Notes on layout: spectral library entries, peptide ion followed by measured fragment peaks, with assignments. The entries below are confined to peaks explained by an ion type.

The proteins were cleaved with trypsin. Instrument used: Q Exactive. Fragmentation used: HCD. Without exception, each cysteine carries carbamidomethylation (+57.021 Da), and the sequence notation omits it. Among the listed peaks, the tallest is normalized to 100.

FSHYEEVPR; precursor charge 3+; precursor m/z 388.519
84.045		7 E-H2O immonium
102.055		9 E immonium
110.071		11 H immonium
112.087		2 R-NH3 immonium
120.080		100 F immonium
136.075		11 Y immonium
136.589		4 y2++
175.118		19 y1
197.102		5 internal SH-CO
225.097		30 internal SH
255.144		7 y2-NH3
272.170		49 y2
301.127		2 internal HY
354.152		4 b3-H2O
371.238		8 y3
372.165		7 b3
465.228		6 y7++
499.733		5 y8-H2O++
500.287		8 y4
508.742		15 y8++
517.206		2 internal SHYE
535.228		3 b4
629.322		9 y5
664.268		7 b5
765.314		2 a6
792.383		23 y6
793.302		7 b6
Assignment confidence: firm

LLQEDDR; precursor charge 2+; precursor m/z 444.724
84.045		10 E-H2O immonium
86.097		100 L/I immonium
101.071		14 Q immonium
102.055		4 E immonium
112.087		2 R-NH3 immonium
158.091		2 y1-NH3
175.118		25 y1
199.179		56 a2
227.174		12 b2
242.148		5 internal LQ
290.143		20 y2
322.633		10 y5-H2O++
355.232		5 b3
405.171		10 y3
435.719		2 parent-H2O++
534.211		16 y4
644.262		9 y5-H2O
645.246		14 y5-NH3
662.270		46 y5
775.355		9 y6
Assignment confidence: firm

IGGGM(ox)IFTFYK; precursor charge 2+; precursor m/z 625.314
120.080		86 F immonium
129.102		36 y1-H2O
130.086		25 y1-NH3
136.075		64 Y immonium
143.117		36 a2
147.112		49 y1
171.112		65 b2
228.133		27 b3
262.084		17 internal GGM(ox)
310.175		39 y2
319.104		21 internal GGGM(ox)
368.191		18 b5-CH4SO
457.242		29 y3
558.289		44 y4
705.357		76 y5
818.441		57 y6
1015.519		30 y9-CH4SO
1072.540		68 y10-CH4SO
1079.515		30 y9
1136.537		100 y10
Assignment confidence: firm

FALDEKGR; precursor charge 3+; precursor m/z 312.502
84.045		4 E-H2O immonium
84.081		5 K-NH3 immonium
86.097		6 L/I immonium
102.055		3 E immonium
120.080		100 F immonium
158.092		2 y1-NH3
175.118		13 y1
180.620		5 y3++
191.117		10 a2
201.122		6 internal LD-CO
219.111		4 b2
229.116		5 internal LD
236.136		2 y4-H2O++
359.196		14 y6++
360.234		6 y3
394.715		14 y7++
489.275		15 y4
Assignment confidence: good

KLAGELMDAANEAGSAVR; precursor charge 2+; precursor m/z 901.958
175.118		70 y1
242.185		18 b2
258.107		18 internal AGE
300.155		14 internal GEL
313.222		19 b3
371.189		27 internal LAGE
489.278		24 y5
499.285		40 b5
560.316		40 y6
612.371		43 b6
689.358		21 y7
743.412		36 b7
803.400		36 y8
837.909		15 y17++
840.436		19 b8-H2O
858.436		55 b8
874.432		61 y9
892.946		61 parent-H2O++
893.443		100 parent-NH3++
929.474		27 b9
945.471		95 y10
1000.506		20 b10
1060.496		94 y11
1114.552		16 b11
1191.537		94 y12
1243.594		14 b12
1304.618		73 y13
1433.655		18 y14
1490.680		43 y15
1561.716		69 y16
1674.801		22 y17
Assignment confidence: firm